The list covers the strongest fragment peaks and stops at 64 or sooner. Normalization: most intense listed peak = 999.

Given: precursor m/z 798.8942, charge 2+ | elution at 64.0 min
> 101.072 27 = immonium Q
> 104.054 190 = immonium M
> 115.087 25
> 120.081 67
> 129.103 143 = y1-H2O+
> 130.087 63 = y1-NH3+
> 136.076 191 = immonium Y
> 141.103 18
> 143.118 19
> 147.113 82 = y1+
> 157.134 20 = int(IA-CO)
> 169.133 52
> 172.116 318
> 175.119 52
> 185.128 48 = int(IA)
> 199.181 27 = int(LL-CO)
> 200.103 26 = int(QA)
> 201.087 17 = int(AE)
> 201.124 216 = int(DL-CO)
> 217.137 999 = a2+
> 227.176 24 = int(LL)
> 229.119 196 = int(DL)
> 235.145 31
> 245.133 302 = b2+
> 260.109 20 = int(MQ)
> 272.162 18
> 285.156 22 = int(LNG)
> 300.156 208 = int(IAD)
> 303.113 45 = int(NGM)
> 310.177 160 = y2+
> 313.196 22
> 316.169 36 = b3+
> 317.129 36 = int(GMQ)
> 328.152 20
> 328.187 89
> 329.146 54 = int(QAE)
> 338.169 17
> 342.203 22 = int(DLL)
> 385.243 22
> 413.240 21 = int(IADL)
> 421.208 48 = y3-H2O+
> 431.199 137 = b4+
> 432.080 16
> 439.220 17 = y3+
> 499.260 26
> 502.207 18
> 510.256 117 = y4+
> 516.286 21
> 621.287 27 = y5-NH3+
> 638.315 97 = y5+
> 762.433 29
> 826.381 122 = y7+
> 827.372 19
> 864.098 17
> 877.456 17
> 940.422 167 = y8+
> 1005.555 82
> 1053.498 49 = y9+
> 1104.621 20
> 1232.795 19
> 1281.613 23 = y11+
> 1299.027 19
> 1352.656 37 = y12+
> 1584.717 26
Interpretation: MIADLLNGMQAEYK
How sure: high
PTMs: none
Molecular formula: C69H113N17O22S2
Matched intensity: 79%
Backbone bonds with an ion: 11 of 13
Neutral mass: 1595.774 Da
Order not shown by the fragments: M1-I2, G8-M9

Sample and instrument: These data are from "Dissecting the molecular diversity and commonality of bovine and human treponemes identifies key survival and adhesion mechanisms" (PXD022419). Recorded for this sample: material: cell pellet. Cleaved with trypsin. Analysis was carried out on Q Exactive.